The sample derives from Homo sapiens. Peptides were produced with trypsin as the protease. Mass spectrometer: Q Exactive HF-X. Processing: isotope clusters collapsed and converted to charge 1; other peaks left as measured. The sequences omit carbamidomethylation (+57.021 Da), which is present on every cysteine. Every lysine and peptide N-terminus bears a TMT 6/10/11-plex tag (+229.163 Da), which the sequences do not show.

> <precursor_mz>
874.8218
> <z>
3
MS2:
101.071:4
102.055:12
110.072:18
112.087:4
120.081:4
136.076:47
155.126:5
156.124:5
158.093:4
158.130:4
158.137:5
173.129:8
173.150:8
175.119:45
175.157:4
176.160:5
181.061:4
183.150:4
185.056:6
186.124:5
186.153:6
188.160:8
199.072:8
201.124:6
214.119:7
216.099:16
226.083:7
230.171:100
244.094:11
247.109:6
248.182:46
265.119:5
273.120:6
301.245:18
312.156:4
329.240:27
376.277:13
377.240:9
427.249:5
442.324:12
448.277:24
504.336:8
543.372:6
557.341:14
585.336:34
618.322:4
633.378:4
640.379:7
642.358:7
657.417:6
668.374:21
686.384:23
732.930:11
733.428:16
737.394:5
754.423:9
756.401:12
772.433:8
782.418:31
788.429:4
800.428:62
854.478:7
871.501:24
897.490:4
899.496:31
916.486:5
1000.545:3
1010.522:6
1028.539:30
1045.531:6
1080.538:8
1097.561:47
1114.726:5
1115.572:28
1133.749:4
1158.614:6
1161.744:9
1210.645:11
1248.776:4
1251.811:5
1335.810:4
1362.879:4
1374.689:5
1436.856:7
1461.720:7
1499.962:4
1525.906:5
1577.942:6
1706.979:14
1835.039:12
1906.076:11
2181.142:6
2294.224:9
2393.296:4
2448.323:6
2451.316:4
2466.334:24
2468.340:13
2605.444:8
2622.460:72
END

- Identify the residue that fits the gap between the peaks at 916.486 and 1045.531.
  Peak-to-peak difference 129.045; matches glutamate (E), residue mass 129.043.

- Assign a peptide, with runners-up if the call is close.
  1. VLTNFKSSEIEQAVQSLDR 0.99

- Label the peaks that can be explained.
  101.071 -> imm. Q | 102.055 -> imm. E | 112.087 -> imm. R-NH3 | 120.081 -> imm. F | 158.093 -> y1-NH3 | 175.119 -> y1 | 230.171 -> tag ion | 273.120 -> y2-NH3 | 301.245 -> a1 | 329.240 -> b1 | 442.324 -> b2 | 543.372 -> b3 | 618.322 -> y5 | 657.417 -> b4 | 732.930 -> b9++ | 733.428 -> b9++ 13C | 788.429 -> y7 | 916.486 -> y8 | 1045.531 -> y9 | 1133.749 -> a6 | 1158.614 -> y10 | 1161.744 -> b6 | 1248.776 -> b7 | 1335.810 -> b8 | 1374.689 -> y12 | 1461.720 -> y13 | 1577.942 -> b10 | 1706.979 -> b11 | 1835.039 -> b12 | 1906.076 -> b13 | 2181.142 -> y17 | 2294.224 -> y18 | 2622.460 -> parent

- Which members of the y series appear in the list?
  y1, y5, y7, y8, y9, y10, y12, y13, y17 and y18.

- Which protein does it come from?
  Actin-related protein 2/3 complex subunit 5-like protein (ARPC5L, Q9BPX5), residues 84 to 102.